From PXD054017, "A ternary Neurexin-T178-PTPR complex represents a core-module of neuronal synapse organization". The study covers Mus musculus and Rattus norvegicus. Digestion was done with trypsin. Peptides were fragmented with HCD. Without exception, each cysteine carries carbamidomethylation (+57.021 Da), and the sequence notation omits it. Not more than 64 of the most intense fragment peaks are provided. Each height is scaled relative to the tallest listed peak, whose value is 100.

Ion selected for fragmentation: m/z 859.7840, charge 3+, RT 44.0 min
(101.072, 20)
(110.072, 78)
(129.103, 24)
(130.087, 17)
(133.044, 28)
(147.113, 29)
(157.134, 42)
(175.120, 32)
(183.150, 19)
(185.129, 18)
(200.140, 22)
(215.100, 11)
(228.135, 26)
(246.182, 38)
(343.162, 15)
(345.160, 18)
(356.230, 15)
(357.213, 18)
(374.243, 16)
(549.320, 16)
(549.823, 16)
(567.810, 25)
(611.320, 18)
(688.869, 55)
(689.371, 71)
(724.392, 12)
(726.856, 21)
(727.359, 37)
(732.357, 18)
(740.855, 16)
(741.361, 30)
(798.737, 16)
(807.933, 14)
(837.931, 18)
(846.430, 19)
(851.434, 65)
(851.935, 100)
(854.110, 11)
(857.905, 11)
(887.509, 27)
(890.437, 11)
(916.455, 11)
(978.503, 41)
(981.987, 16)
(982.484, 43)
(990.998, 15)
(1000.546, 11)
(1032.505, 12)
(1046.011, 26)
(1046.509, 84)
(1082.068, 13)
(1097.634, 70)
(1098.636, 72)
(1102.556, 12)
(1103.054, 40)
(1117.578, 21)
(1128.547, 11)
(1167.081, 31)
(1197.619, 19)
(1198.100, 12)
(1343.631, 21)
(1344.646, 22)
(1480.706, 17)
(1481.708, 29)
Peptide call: ALCAEADRLQQSHPLSANQIQVK, high
Mods: only the fixed ones
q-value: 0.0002
Residues the ladder does not order: A1-L2, A4-Q10, Q11-S12, P14-L15, S16-N18
Labelled peaks: 147.113 is y(1)+; 246.182 is y(2)+; 374.243 is y(3)+; 887.509 is y(8)+; 1097.634 is y(10)+; 549.320 is y(10)++; 185.129 is b(2)+; 345.160 is b(3)+; 1128.547 is b(10)+; 1343.631 is b(12)+; 1480.706 is b(13)+; 740.855 is b(13)++; 981.987 is b(18)++; 1046.011 is b(19)++; 1102.556 is b(20)++; 129.103 is y(1)-H2O+; 130.087 is y(1)-NH3+; 356.230 is y(3)-H2O+; 357.213 is y(3)-NH3+; 982.484 is b(9)-H2O+; 916.455 is b(17)-NH3++; 157.134 is a(2)+; 854.110 is p-NH3+++; 611.320 is int. PLSANQ; 101.072 is immonium Q; 110.072 is immonium H; 133.044 is immonium C(cam); 549.823 is y(10)++ isotope; 1098.636 is y(10)+ isotope; 1481.708 is b(13)+ isotope